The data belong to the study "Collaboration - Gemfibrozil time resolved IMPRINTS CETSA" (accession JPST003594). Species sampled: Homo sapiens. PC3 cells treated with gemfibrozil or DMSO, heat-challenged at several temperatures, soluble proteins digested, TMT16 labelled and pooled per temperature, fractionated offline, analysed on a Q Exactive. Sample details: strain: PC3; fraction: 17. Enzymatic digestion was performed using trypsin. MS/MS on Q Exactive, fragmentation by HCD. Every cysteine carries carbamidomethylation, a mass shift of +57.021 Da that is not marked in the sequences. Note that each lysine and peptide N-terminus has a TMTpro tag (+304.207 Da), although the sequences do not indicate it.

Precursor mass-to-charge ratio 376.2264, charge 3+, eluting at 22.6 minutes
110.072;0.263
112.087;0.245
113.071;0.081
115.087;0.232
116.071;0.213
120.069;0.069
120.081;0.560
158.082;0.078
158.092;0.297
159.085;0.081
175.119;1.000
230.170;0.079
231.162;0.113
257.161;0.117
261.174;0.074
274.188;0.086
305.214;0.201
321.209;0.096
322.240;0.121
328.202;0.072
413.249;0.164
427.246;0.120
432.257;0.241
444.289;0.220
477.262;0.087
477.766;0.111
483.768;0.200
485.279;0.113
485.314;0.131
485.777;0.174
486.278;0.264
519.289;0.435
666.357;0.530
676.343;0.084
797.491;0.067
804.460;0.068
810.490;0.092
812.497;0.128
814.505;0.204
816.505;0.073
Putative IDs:
1. RFSGTVR (very strong, 98%)
Modifications: only the fixed ones
Error: -0.5 ppm
Residues whose order the peaks leave open: G4-T5
Interpreted peaks: 112.09 imm(R-17); 120.08 imm(F); 158.09 y(1)-17; 175.12 y(1); 231.16 b(1)^2+; 257.16 y(2)-17; 274.19 y(2); 305.21 whole tag; 427.25 b(5)^2+; 432.26 y(4); 519.29 y(5); 666.36 y(6)